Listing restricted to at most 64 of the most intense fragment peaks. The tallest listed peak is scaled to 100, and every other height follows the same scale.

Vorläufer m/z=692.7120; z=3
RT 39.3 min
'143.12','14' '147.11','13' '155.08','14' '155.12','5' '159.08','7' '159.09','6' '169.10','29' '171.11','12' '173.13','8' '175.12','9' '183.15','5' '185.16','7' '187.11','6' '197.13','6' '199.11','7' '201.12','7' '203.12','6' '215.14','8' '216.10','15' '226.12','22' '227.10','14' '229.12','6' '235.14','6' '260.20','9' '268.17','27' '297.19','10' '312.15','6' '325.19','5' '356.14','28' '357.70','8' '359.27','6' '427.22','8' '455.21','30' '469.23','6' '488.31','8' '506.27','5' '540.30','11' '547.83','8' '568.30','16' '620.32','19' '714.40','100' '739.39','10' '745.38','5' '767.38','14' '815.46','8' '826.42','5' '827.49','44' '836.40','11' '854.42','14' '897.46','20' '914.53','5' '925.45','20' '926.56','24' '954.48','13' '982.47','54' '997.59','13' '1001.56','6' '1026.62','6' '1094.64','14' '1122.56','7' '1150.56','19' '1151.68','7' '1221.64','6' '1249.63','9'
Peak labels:
| m/z | ion |
|---|---|
| 714.40 | y6 |
| 982.47 | b9 |
| 827.49 | y7 |
| 455.21 | internal PEEV |
| 169.10 | internal PA |
| 356.14 | internal PEE |
| 268.17 | internal PAV |
| 926.56 | y8 |
| 226.12 | internal AGP |
| 925.45 | b8 |
| 897.46 | a8 |
| 620.32 | b5 |
| 1150.56 | b11 |
| 568.30 | internal PEEVL |
| 216.10 | internal SAG |
| 767.38 | b6 |
| 854.42 | b7 |
| 1094.64 | y10 |
| 227.10 | internal PE |
| 155.08 | internal GP |
| 143.12 | internal AV-CO |
| 147.11 | y1 |
| 954.48 | a9 |
| 997.59 | y9 |
| 171.11 | internal AV |
| 836.40 | b7-H2O |
| 739.39 | a6 |
| 1249.63 | b12 |
| 260.20 | y2 |
| 357.70 | y6²⁺ |
| 488.31 | y4 |
| 547.83 | y10²⁺ |
| 201.12 | internal EV-CO |
| 199.11 | internal PE-CO |
| 1151.68 | y11 |
| 159.08 | internal SA |
| 1122.56 | a11 |
| 359.27 | y3 |
| 469.23 | internal LPEE |
| 229.12 | internal EV |
| 1221.64 | a12 |
| 506.27 | b4 |
| 325.19 | internal GPAV |
| 826.42 | a7 |
Suggested sequence: SRVYNFSAGPAVLPEEVLK
Estimated confidence: confident, 99%
Modified residues: none
Calculated mass: 2075.1051 Da
Precursor mass error: +4.3 ppm
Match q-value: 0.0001
Protein match: Phosphoserine aminotransferase (serC, C7GAG2)
Measured neutral mass: 2075.114 Da
Order not shown by the fragments: S1-Y4, P14-E15

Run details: Organism of origin: Roseburia intestinalis L1-82. Conditions of this sample: strain: L1-82; genome: PRJNA30005; medium: YCFA with 0.5% glucose; time: mid-exponential phase. Proteins were digested with trypsin. MS instrument: Q Exactive | fragmentation: HCD.